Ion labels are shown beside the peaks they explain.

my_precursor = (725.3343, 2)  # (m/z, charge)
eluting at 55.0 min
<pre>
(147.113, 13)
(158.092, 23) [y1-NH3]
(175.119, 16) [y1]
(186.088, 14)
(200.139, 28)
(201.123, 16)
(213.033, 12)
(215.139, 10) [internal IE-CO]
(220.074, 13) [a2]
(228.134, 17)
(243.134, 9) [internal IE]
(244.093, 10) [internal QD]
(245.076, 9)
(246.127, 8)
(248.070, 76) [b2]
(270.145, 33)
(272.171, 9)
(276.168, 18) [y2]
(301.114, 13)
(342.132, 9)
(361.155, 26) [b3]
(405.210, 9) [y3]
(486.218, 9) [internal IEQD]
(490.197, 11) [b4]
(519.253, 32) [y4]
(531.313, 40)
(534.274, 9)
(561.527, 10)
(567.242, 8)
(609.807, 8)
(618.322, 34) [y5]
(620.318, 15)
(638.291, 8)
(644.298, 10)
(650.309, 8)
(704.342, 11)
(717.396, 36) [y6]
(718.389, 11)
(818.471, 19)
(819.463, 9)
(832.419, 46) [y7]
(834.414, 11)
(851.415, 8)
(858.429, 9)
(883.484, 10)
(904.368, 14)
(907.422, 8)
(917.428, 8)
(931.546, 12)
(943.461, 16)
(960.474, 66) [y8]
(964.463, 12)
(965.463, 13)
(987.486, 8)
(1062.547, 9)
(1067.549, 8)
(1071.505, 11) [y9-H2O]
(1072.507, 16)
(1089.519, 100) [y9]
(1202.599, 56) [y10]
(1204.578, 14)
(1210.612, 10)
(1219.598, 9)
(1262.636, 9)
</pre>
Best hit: SC[Carbamidomethyl]IEQDVVNQ[Deamidated]TR
Probability: 0.95
Other contenders: none
Mods: carbamidomethylation on C2 and deamidation on Q10 | Theoretical neutral mass: 1448.6566 Da | Precursor mass error: -1.7 ppm | Share of listed intensity explained: 52% | Bond coverage: 10 of 11 | Protein: Gametocyte-specific factor 1 (GTSF1, Q8WW33) | Organism: Homo sapiens | Order not fixed by the main ion series: S1-C2

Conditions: Derived from Homo sapiens. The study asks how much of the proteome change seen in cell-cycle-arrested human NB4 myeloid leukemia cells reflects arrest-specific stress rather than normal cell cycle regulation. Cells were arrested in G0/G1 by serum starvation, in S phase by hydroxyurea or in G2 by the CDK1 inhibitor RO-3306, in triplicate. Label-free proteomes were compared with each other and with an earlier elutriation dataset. Sample details: strain: NB4; material: cells; medium: RPMI-1640; method: label-free nanoLC-MS/MS, Q Exactive, Top10 HCD. The digestion used trypsin. Fragmentation mode: HCD.